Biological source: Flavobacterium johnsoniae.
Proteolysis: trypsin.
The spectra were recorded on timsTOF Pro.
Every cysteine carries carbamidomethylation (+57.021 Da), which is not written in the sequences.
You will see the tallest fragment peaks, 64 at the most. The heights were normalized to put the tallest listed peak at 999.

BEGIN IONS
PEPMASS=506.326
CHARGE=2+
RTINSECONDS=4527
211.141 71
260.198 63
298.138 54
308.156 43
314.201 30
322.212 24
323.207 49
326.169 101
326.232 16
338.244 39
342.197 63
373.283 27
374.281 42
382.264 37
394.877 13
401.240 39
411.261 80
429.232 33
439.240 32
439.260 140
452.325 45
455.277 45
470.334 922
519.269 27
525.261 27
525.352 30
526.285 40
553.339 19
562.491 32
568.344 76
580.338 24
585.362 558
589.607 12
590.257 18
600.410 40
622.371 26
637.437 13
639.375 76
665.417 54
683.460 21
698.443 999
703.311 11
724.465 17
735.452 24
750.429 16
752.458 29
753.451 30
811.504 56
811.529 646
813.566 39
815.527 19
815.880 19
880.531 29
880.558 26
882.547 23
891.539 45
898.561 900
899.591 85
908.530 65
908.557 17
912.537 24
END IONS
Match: LSLIDPLLK [almost certain, 99%]
Modifications: none
Formula: C48H86N10O13
Calculated mass: 1010.6376 Da
Share of listed intensity explained: 70%
Cleavages seen: 7 of 8
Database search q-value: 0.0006
Measured neutral mass: 1010.637 Da
Specificity: one end was not made by the enzyme
Order not shown by the fragments: L8-K9
Assignments: 260.20: y(2), 373.28: y(3), 452.33: y(4)-18, 470.33: y(4), 568.34: y(5)-17, 585.36: y(5), 639.38: b(6), 698.44: y(6), 724.47: a(7), 752.46: b(7), 811.53: y(7), 880.56: y(8)-18, 898.56: y(8)